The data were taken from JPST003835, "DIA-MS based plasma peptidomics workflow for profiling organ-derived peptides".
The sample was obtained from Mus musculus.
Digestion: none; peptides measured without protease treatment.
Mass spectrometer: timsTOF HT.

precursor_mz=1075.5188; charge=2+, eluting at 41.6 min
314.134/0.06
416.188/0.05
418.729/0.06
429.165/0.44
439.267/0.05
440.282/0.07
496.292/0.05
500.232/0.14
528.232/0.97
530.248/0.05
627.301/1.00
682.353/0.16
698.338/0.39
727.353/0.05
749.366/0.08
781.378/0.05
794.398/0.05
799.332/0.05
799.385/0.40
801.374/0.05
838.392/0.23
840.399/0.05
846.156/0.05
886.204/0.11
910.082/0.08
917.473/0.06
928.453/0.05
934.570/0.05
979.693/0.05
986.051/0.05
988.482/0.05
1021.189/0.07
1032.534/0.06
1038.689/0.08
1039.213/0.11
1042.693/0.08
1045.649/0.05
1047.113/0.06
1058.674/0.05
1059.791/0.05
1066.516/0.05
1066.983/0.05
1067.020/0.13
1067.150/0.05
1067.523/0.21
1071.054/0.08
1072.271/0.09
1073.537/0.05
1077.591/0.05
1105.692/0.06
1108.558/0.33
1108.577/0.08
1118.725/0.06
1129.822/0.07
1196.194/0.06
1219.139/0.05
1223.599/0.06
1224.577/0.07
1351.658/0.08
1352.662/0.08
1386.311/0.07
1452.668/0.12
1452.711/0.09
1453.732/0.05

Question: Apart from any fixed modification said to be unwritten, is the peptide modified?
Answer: Yes, it bears acetylation on the N-terminus.

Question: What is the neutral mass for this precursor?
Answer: 2149.023 Da, the result of (m/z minus 1.00728) times 2.

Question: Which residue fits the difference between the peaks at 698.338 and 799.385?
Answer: The gap equals 101.047 and corresponds to threonine (T), which has a residue mass of 101.048.

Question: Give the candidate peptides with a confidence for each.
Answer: [Acetyl]-AAEDVVATGADPSELEGGGLLH
Conf.: high

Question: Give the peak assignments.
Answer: 314.134 = b3; 429.165 = b4; 439.267 = y4; 496.292 = y5; 528.232 = b5; 627.301 = b6; 682.353 = y7; 698.338 = b7; 781.378 = b8-18; 799.385 = b8; 838.392 = b9-18; 1066.516 = p-18^2; 1067.020 = p-17^2; 1067.523 = p-17^2 M+1; 1108.558 = y11; 1223.599 = y12; 1351.658 = y14; 1352.662 = y14 M+1; 1452.711 = y15